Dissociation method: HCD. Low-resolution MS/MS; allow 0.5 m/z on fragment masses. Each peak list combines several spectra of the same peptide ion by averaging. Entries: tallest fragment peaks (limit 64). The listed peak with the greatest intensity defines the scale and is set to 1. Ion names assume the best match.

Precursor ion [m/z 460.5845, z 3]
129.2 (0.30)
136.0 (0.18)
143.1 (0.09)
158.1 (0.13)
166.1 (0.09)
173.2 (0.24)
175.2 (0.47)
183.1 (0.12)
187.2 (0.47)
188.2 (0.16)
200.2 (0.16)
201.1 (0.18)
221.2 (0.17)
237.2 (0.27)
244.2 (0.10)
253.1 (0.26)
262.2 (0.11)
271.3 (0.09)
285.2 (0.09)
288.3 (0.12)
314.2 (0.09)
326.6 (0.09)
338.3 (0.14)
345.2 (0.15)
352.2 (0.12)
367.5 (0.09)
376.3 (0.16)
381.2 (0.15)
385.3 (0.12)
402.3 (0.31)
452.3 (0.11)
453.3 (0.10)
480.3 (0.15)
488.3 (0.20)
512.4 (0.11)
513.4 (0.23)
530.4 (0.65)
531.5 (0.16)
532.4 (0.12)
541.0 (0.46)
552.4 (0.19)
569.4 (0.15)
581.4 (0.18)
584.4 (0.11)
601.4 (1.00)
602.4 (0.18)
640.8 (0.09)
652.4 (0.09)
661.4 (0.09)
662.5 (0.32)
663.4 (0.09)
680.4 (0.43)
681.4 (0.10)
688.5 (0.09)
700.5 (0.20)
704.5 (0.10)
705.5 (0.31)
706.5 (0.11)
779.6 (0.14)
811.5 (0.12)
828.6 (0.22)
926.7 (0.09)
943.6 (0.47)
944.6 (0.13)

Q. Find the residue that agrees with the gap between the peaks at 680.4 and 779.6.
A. The difference is 99.2, which corresponds to valine (V), residue mass 99.1.

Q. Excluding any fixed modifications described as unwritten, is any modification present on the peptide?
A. No modification to report.

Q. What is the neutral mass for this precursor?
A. 1378.732 Da, calculated as (m/z − 1.00728) × 3.

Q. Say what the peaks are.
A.
m/z 175.2: y1
m/z 288.3: y2
m/z 402.3: y3
m/z 530.4: y4
m/z 601.4: y5
m/z 700.5: y6
m/z 828.6: y7
m/z 943.6: y8
m/z 541.0: y9++
m/z 640.8: y11++
m/z 201.1: b2
m/z 552.4: b5
m/z 680.4: b6
m/z 779.6: b7
m/z 271.3: y2-NH3
m/z 385.3: y3-NH3
m/z 512.4: y4-H2O
m/z 513.4: y4-NH3
m/z 584.4: y5-NH3
m/z 662.5: b6-H2O
m/z 173.2: a2
m/z 531.5: y4 isotope
m/z 602.4: y5 isotope
m/z 663.4: b6-H2O isotope
m/z 681.4: b6 isotope
m/z 944.6: y8 isotope

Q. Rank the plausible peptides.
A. VTVHDQVAQNLR (0.99)